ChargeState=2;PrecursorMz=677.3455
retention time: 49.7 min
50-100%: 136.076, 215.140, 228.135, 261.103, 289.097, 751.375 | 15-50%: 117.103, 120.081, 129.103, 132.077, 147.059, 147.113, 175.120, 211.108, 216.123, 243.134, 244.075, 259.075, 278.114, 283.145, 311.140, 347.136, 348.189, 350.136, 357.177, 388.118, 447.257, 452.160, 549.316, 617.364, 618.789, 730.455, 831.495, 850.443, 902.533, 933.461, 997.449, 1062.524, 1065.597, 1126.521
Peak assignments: 147.113 y(1), 348.189 y(3), 447.257 y(4), 617.364 y(6), 730.455 y(7), 831.495 y(8), 902.533 y(9), 1065.597 y(10), 289.097 b(2), 452.160 b(3), 129.103 y(1)-H2O, 261.103 a(2), 136.076 immonium Y
Peptide: NC[Propionamide]YATIGIVSNK
Probability correct: 75%
Other contenders: something unlisted (confidence 25%)

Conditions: Organism(s): Ectocarpus siliculosus. Sample details: strain: Ec32; material: histones from isolated nuclei; extract: acid-extracted histones, SDS-PAGE gel band, protease digest. The sample was digested using trypsin. The mass spectrometer used was Q Exactive HF-X, with HCD as the fragmentation method.